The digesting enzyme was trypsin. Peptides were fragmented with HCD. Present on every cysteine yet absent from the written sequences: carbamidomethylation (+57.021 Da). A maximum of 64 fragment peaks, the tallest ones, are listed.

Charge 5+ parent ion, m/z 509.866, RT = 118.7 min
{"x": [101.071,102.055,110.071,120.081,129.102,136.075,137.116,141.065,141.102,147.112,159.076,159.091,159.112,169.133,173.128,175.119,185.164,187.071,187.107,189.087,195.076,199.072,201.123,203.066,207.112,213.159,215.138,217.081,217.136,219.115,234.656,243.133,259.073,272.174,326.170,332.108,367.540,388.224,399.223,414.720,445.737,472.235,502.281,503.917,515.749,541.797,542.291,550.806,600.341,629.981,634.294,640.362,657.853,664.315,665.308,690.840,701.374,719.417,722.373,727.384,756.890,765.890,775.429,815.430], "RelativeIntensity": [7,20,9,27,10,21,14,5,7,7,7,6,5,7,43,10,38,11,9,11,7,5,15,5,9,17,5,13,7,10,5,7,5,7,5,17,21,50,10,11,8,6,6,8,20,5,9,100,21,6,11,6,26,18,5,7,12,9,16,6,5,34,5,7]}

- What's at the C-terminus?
  R (arginine).

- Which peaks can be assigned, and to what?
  {"175.119": "y1", "388.224": "y6++", "445.737": "y7++", "502.281": "y8++", "550.806": "y9++", "367.540": "y9+++", "600.341": "y10++", "657.853": "y11++", "722.373": "y12++", "765.890": "y13++", "815.430": "y14++", "213.159": "b2", "399.223": "b4", "541.797": "y9-H2O++", "542.291": "y9-NH3++", "756.890": "y13-H2O++", "185.164": "a2", "159.076": "internal-GE-CO", "159.112": "internal-VS-CO", "187.071": "internal-GE", "187.107": "internal-VS", "189.087": "internal-SE-CO", "199.072": "internal-SE-H2O", "215.138": "internal-EL-CO", "217.081": "internal-SE", "243.133": "internal-EL", "326.170": "internal-PLD", "332.108": "internal-SED", "101.071": "Imm-Q", "102.055": "Imm-E", "110.071": "Imm-H"}

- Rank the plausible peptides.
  {"IVGELEQM[Oxidation]VSEDVPLDHRVHAR": 0.99}